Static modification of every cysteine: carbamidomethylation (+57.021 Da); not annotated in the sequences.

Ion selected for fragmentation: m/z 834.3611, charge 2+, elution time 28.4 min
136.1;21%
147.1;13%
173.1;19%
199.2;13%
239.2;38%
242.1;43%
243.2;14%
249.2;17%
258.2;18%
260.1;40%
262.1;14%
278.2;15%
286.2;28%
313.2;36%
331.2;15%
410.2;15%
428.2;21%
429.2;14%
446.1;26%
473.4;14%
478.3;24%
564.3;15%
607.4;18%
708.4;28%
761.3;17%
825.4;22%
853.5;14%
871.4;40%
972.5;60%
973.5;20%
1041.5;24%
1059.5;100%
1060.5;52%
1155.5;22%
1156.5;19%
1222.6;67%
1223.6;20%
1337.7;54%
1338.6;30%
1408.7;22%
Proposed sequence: DGSADYSTYTESLMK
Assignment confidence: 99%
Mods: none
Molecular formula: C70H106N16O29S
Precursor error: +2.6 ppm
Matched intensity: 76%
Backbone bonds with an ion: 12 of 14
Marked peaks: 136.1 -> Y immonium | 147.1 -> y1 | 173.1 -> b2 | 242.1 -> b3-H2O | 260.1 -> b3 | 278.2 -> y2 | 313.2 -> b4-H2O | 331.2 -> b4 | 428.2 -> b5-H2O | 446.1 -> b5 | 478.3 -> y4 | 607.4 -> y5 | 708.4 -> y6 | 825.4 -> p-H2O^2+ | 853.5 -> y7-H2O | 871.4 -> y7 | 972.5 -> y8 | 973.5 -> y8 isotope | 1041.5 -> y9-H2O | 1059.5 -> y9 | 1060.5 -> y9 isotope | 1222.6 -> y10 | 1223.6 -> y10 isotope | 1337.7 -> y11 | 1338.6 -> y11 isotope | 1408.7 -> y12

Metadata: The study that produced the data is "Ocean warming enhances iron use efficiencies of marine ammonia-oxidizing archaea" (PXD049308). Sample: Nitrosopumilus maritimus SCM1. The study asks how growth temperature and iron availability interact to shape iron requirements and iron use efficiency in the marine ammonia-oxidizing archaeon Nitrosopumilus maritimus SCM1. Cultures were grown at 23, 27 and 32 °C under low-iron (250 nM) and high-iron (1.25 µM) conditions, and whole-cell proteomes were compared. Proteolysis was carried out with trypsin. Source instrument: Orbitrap Fusion. The fragment scans are low resolution (about ±0.5 m/z).